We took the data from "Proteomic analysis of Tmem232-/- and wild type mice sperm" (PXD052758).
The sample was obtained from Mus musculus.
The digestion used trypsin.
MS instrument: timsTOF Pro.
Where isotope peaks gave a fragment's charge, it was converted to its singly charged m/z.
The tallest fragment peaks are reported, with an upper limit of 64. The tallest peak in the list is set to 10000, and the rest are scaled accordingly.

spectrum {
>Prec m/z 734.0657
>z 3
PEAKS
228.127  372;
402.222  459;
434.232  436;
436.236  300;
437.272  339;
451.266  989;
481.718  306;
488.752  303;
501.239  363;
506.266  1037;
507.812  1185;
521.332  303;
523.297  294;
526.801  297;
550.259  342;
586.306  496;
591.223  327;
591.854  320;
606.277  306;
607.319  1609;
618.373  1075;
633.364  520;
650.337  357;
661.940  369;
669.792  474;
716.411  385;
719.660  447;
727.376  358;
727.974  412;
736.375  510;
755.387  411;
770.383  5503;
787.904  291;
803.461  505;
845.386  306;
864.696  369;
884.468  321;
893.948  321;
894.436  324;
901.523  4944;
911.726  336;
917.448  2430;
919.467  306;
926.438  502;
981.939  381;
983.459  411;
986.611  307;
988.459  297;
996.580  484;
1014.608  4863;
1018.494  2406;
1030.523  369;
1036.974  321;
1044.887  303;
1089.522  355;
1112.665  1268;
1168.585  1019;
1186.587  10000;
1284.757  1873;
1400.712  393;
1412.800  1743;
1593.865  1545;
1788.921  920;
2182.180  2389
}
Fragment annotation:
- 506.27: y(4)
- 607.32: y(5) +T
- 770.38: y(6) +Y
- 917.45: y(7) +F
- 1018.49: y(8) +T
- 1089.52: y(9) +A
- 1186.59: y(10) +P
- 650.34: y(11)++ +L
- 618.37: b(6)
- 901.52: b(9) +PSV
- 451.27: b(9)++
- 1014.61: b(10) +L
- 507.81: b(10)++
- 591.85: b(12)++ +PA
- 1593.87: b(15) +TFY
- 501.24: y(8)-NH3++
- 1168.59: y(10)-H2O
- 402.22: b(4)-H2O
- 996.58: b(10)-H2O
- 633.36: b(13)-H2O++
- 1412.80: b(14)-H2O
- 986.61: a(10)
Rank 1: GKPHVVPSVLPATFYTPFSR (fairly high)
Mods: none
Elemental formula: C105H158N26O26
Calculated monoisotopic mass: 2199.1841 Da
Share of listed intensity explained: 68%
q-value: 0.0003
Species: Mus musculus
Observed mass: 2199.175 Da
Residues the ladder does not order: G1-V6, P7-V9, P17-R20